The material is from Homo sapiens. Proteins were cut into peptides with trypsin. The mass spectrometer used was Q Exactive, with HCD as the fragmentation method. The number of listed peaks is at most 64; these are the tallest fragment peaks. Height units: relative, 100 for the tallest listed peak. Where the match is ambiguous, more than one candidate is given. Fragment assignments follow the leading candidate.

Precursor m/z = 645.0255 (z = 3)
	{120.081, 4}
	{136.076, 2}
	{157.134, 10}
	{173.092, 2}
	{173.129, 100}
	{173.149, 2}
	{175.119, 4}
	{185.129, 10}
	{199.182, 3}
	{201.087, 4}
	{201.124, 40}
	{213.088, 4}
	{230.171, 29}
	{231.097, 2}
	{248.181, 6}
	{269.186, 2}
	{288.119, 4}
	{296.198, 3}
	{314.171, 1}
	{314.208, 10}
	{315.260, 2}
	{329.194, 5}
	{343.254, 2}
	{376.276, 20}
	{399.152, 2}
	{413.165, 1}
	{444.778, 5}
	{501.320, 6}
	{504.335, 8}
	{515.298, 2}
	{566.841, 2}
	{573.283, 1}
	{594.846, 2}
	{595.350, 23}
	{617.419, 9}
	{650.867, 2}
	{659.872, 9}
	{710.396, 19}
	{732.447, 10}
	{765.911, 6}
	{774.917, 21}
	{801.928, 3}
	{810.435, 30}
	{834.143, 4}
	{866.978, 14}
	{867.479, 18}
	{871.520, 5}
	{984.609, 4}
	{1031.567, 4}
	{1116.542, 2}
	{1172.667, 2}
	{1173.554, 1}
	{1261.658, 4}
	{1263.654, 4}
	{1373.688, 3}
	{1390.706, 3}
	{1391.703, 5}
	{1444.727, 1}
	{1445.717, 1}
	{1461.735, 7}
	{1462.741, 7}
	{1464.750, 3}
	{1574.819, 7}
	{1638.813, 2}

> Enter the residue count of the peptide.
Peptide length = 15 residues.

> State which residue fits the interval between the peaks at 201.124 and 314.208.
The peaks are 113.084 apart, matching leucine or isoleucine (L/I) with residue mass 113.084.

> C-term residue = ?
Residue: lysine (K).

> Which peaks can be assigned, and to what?
| m/z | ion |
|---|---|
| 157.13 | internal-LA-CO |
| 173.09 | internal-AE-CO |
| 173.13 | a(2)+ |
| 185.13 | internal-LA |
| 201.09 | internal-AE |
| 201.12 | b(2)+ |
| 213.09 | internal-ET-H2O |
| 230.17 | tag ion |
| 231.10 | internal-ET |
| 288.12 | internal-TEG |
| 296.20 | b(3)-H2O+ |
| 314.17 | internal-LAE |
| 314.21 | b(3)+ |
| 376.28 | y(1)+ |
| 444.78 | y(5)++ |
| 501.32 | y(6)++ |
| 504.34 | y(2)+ |
| 566.84 | y(7)++ |
| 595.35 | y(8)++ |
| 617.42 | y(3)+ |
| 650.87 | y(9)-H2O++ |
| 659.87 | y(9)++ |
| 710.40 | y(10)++ |
| 732.45 | y(4)+ |
| 765.91 | y(11)-H2O++ |
| 774.92 | y(11)++ |
| 801.93 | y(12)-NH3++ |
| 810.44 | y(12)++ |
| 866.98 | y(13)++ |
| 867.48 | y(13)++ isotope |
| 871.52 | y(5)-NH3+ |
| 984.61 | y(6)-NH3+ |
| 1172.67 | y(8)-NH3+ |

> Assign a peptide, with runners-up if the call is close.
SILAETEGMLRDLQK(tmt)
Match probability: 0.99

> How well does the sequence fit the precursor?
Theoretical m/z 645.0257; mass error -0.3 ppm.

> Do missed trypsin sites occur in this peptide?
1 altogether: after R11.

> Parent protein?
Ribosome-binding protein 1 (RRBP1, Q9P2E9), residues 1133 to 1147.

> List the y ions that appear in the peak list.
y1, y2, y3, y4, y5, y6, y7, y8, y9, y10, y11, y12 and y13.